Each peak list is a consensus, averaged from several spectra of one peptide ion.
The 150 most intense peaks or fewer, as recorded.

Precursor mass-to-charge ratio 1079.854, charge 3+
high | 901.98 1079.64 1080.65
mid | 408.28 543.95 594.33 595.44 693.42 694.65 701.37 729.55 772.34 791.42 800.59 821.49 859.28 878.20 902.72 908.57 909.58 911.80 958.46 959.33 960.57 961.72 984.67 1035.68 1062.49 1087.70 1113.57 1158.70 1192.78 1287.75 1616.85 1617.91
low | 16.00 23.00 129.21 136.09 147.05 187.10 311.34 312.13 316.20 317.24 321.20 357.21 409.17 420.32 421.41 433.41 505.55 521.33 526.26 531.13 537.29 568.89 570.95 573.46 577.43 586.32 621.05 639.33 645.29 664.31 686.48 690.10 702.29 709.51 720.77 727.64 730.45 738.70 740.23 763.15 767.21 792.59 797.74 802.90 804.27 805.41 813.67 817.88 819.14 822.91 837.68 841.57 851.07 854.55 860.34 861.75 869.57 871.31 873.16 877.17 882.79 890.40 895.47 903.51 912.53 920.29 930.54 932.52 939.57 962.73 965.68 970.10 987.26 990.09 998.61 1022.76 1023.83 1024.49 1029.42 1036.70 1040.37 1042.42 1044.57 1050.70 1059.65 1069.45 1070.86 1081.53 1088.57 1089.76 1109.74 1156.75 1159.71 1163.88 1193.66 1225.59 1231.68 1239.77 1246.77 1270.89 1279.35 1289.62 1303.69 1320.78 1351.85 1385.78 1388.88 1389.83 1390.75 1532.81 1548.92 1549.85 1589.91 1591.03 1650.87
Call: RVTSEQASVEAETSLTGGNQIGNSQVGESSSK, probability 0.99
Elemental formula: C129H217N41O56
Share of listed intensity explained: 22%
Labelled peaks: a1 or y1-H2O 129.21, y3 321.20, y4 408.28, y4 13C 409.17, y5 537.29, b5 573.46, y6 594.33, y6 13C 595.44, y7 693.42, b6 701.37, y8 821.49, b18²⁺ 902.72, y9 908.57, y9 13C 909.58, b19²⁺ 959.33, a10 1059.65, b10 1087.70, b10 13C 1088.57, b11 1158.70, b11 13C 1159.71, y12 1192.78, y12 13C 1193.66, b12 1287.75, y13-NH3 1303.69, y13 1320.78

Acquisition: The sample is from Zea mays. Fragmentation technique: HCD. Expect fragment mass errors of up to 0.5 m/z.